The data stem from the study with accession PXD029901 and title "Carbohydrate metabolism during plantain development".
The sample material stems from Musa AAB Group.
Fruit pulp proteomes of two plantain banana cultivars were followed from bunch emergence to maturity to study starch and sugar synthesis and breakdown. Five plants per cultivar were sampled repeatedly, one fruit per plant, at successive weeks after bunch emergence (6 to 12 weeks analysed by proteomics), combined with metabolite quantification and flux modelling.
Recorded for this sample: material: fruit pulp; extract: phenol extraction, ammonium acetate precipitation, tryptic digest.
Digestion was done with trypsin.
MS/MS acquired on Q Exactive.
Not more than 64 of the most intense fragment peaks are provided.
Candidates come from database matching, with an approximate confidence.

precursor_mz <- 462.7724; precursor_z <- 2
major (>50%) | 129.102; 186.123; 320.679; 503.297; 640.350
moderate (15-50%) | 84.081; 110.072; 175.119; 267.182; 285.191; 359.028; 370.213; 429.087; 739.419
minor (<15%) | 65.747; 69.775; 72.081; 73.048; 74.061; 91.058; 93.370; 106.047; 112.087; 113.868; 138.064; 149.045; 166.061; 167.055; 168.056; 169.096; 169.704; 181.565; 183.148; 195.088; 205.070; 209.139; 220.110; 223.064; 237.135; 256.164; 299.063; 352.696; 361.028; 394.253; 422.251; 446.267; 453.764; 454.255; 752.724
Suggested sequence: GKVHGSLAR (confidence 0.99)
Theoretical neutral mass: 923.5301 Da | Error: +0.2 ppm | Explained intensity: 72% | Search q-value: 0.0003 | Neutral mass: 923.530 Da
Fragment annotation:
72.08  imm V
84.08  imm K-NH3
110.07  imm H
112.09  imm R-NH3
169.10  b2-NH3
175.12  y1
186.12  b2
195.09  internal-HG
209.14  internal-VH-CO
237.14  internal-VH
267.18  b3-H2O
285.19  b3
320.68  y6^2
370.21  y7^2
394.25  a4
422.25  b4
446.27  y4
453.76  p-H2O^2
454.26  p-NH3^2
503.30  y5
640.35  y6
739.42  y7